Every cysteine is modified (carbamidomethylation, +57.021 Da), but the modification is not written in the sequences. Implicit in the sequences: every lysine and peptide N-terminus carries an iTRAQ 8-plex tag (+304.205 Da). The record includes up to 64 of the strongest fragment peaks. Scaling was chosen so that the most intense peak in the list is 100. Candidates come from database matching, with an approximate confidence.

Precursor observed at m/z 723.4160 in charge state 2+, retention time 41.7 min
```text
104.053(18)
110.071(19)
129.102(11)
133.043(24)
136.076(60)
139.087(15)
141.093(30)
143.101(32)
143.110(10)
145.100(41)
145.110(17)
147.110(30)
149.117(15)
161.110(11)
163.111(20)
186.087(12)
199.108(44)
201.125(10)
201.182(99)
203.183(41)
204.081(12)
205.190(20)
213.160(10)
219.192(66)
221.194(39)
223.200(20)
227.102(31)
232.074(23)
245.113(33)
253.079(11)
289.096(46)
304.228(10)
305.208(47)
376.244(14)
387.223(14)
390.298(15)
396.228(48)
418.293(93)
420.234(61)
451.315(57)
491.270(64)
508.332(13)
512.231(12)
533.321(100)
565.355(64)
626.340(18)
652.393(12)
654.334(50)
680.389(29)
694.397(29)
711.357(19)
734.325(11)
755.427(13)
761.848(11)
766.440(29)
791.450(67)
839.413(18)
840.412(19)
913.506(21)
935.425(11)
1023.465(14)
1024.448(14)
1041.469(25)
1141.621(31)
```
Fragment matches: b2 at 533.32; b1 at 418.29; y1 at 451.32; y4 at 766.44; b3 at 680.39; y5 at 913.51; imm M at 104.05; a1 at 390.30; a3 at 652.39
Hits:
#1 LDFPSMK | 95%
PTMs: only the fixed ones
Formula: C52[13C]14H108N14[15N]2O17S
Monoisotopic mass: 1444.8209 Da
Error: -2.4 ppm
Taxon: Penaeus vannamei
Precursor neutral mass: 1444.817 Da
Residues the ladder does not order: P4-M6

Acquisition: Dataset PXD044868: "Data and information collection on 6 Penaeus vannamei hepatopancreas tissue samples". The sample was obtained from Penaeus vannamei. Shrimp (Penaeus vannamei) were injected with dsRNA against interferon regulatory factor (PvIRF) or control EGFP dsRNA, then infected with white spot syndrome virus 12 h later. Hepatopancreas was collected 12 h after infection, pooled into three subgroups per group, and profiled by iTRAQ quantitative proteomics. Sample conditions: material: hepatopancreas; treatment: white spot syndrome virus infection; time: 12 h post infection. Peptides were produced with trypsin as the protease. Mass spectrometer used: Q Exactive HF.